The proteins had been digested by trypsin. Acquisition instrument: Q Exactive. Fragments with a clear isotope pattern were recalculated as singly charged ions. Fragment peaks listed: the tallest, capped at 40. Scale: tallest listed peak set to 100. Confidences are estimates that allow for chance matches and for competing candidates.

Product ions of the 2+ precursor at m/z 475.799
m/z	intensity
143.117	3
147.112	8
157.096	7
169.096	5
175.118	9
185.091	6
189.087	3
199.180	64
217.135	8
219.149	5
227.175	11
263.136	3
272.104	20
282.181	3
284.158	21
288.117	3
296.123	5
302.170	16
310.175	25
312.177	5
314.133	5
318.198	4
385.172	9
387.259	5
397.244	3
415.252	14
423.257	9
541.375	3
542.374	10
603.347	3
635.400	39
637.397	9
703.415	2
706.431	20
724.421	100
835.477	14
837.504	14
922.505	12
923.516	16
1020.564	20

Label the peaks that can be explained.
724.421: y6; 199.180: a2; 310.175: y2; 284.158: internal IST-H2O; 302.170: internal IST; 837.504: y7; 415.252: b4; 227.175: b2; 423.257: y3; 147.112: y1; 387.259: a4; 397.244: b4-H2O; 189.087: internal ST

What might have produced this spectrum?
{"LISTLIYK": "99%"}

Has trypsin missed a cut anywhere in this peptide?
No missed cleavages.

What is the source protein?
Exportin-1 (XPO1, O14980), residues 246 to 253.

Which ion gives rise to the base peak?
You are looking at y6 at m/z 724.421, which corresponds to the last 6 residues (STLIYK), charge 1+.